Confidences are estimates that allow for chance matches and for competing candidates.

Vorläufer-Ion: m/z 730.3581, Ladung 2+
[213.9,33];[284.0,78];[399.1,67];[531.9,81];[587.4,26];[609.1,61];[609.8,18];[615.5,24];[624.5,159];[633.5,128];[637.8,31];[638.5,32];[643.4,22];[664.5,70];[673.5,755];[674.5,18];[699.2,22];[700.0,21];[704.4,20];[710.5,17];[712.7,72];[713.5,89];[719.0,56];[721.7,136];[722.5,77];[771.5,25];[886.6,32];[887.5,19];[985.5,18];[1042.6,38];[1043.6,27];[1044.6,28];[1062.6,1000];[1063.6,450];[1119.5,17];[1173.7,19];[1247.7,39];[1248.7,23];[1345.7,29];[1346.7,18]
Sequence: NATMGVDKNWPAR
Est. probability: 99%
Other candidates: n/a
Modified residues: none
Theoretical neutral mass: 1458.7038 Da
Matched intensity: 32%
Protein match: Peptidase, M24 family (CD630_26130, Q182U6)
Residues: 92-104
Organism: Clostridioides difficile
Peaks accounted for:
| m/z | ion |
|---|---|
| 643.4 | y5 |
| 771.5 | y6 +K |
| 886.6 | y7 +D |
| 1042.6 | y9 +GV |
| 587.4 | y10 2+ +M |
| 637.8 | y11 2+ +T |
| 1345.7 | y12 +A |
| 673.5 | y12 2+ |
| 664.5 | y12-H2O 2+ |
| 721.7 | precursor-H2O 2+ |
| 887.5 | y7 isotope |
| 1043.6 | y9 isotope |
| 1346.7 | y12 isotope |

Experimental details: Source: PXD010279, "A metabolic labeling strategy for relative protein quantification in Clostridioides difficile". Derived from Clostridioides difficile 630. The sample: strain: 630Δerm; material: cells; extract: cytosolic protein fraction; medium: brain heart infusion (BHI) complex medium; time: late exponential phase; internal standard: 15N-labelled cells grown on 15N-CDCM. The proteins had been digested by trypsin. Acquisition: CID on LTQ Orbitrap Velos. Fragment m/z values are accurate only to about 0.5.